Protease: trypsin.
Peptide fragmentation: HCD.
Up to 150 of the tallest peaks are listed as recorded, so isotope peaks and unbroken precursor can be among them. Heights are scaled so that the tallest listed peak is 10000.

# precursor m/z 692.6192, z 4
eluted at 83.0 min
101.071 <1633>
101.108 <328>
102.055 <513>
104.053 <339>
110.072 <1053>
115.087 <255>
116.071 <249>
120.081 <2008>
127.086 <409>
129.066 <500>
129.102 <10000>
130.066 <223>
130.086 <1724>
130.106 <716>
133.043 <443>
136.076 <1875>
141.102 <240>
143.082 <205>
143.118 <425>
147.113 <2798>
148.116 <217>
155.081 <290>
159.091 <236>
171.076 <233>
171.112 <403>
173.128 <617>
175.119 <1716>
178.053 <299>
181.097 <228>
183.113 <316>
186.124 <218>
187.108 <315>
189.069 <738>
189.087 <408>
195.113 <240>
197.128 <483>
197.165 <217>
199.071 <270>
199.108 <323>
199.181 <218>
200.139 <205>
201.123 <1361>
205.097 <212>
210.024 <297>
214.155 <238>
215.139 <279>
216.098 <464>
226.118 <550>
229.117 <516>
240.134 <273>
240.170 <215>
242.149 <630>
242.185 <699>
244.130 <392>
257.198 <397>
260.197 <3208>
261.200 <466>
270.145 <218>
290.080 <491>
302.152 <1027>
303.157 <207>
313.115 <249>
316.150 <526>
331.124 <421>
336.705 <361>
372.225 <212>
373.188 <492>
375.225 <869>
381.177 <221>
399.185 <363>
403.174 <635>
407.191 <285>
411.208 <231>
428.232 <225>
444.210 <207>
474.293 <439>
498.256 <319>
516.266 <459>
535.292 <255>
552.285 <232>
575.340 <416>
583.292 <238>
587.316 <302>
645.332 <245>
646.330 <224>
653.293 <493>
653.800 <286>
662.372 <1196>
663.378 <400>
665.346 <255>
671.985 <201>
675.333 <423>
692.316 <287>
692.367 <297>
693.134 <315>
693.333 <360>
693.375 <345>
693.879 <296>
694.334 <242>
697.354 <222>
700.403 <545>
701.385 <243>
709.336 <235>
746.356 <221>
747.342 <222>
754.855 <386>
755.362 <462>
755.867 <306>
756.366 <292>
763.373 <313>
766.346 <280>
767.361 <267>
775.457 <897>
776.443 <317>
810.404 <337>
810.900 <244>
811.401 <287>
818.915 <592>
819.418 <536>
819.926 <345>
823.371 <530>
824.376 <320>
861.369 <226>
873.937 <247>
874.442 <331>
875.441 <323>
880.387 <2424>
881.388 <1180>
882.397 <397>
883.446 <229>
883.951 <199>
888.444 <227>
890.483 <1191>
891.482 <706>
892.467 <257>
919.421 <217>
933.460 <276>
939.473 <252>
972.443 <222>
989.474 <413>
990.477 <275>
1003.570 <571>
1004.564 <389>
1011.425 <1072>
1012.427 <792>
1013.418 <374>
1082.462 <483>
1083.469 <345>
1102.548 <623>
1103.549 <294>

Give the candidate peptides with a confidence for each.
{"KKDSQIC[Carbamidomethyl]ELKYDKQIDLSTVDLK": "99%"}

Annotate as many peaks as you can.
101.07 -> Q immonium, 101.11 -> a1, 102.06 -> E immonium, 129.10 -> b2++, 130.09 -> y1-NH3, 133.04 -> C(cam) immonium, 136.08 -> Y immonium, 147.11 -> y1, 148.12 -> y1 isotope, 171.08 -> int ST-H2O, 173.13 -> int LS-CO, 183.11 -> int LS-H2O, 189.09 -> int ST, 201.12 -> int LS, 214.16 -> int QI-CO, 216.10 -> int SQ, 229.12 -> int ID, 240.17 -> b2-NH3, 242.15 -> int QI, 242.19 -> y2-H2O, 244.13 -> int KD, 257.20 -> b2, 260.20 -> y2, 261.20 -> y2 isotope, 290.08 -> int C[Carbamidomethyl]E, 313.12 -> int DSQ-H2O, 316.15 -> int DLS, 331.12 -> int DSQ, 372.23 -> b3, 375.23 -> y3, 407.19 -> int KYD, 444.21 -> int DSQI, 474.29 -> y4, 535.29 -> int KYDK, 575.34 -> y5, 587.32 -> b5, 662.37 -> y6, 663.38 -> y6 isotope, 697.35 -> b11++, 700.40 -> b6, 746.36 -> b12-NH3++, 775.46 -> y7, 810.40 -> b13-NH3++, 810.90 -> b13-NH3++ isotope, 811.40 -> b13-NH3++ 2nd isotope, 818.92 -> b13++, 819.42 -> b13++ isotope, 819.93 -> b13++ 2nd isotope, 890.48 -> y8, 891.48 -> y8 isotope, 972.44 -> b8-NH3, 989.47 -> b8, 990.48 -> b8 isotope, 1003.57 -> y9, 1102.55 -> b9, 1103.55 -> b9 isotope

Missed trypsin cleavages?
4, located after K1, K2, K10 and K13.

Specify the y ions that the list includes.
y1, y2, y3, y4, y5, y6, y7, y8 and y9.

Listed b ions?
b2, b3, b5, b6, b8, b9, b11 and b13.

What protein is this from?
Mesencephalic astrocyte-derived neurotrophic factor (MANF, P55145), residues 111 to 133.